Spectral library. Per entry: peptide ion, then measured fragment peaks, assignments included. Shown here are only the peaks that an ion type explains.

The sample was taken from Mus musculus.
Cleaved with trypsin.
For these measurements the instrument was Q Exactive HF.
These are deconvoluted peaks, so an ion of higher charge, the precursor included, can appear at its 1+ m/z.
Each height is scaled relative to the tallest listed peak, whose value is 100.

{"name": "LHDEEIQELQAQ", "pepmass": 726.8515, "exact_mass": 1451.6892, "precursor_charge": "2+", "mz_array": [101.071,102.055,110.071,129.065,130.050,147.076,200.103,201.086,218.113,242.149,251.150,253.092,258.108,328.160,329.145,346.172,353.180,366.176,371.191,374.118,433.205,495.217,606.245,624.259,737.345,847.389,865.396,994.450,1107.519], "intensity_array": [21,11,10,5,57,100,12,21,63,19,24,7,13,20,8,7,9,10,9,7,8,11,10,45,40,5,16,36,12], "ann": ["imm. Q","imm. E","imm. H","y1-H2O","y1-NH3","y1","y2-H2O","y2-NH3","y2","internal IQ","b2","internal HD","internal QE","y3-H2O","y3-NH3","y3","internal EIQ-H2O","b3","internal EIQ","internal DEE","b7^2","b4","b5-H2O","b5","b6","b7-H2O","b7","b8","b9"]}
Confidence: confident, 99%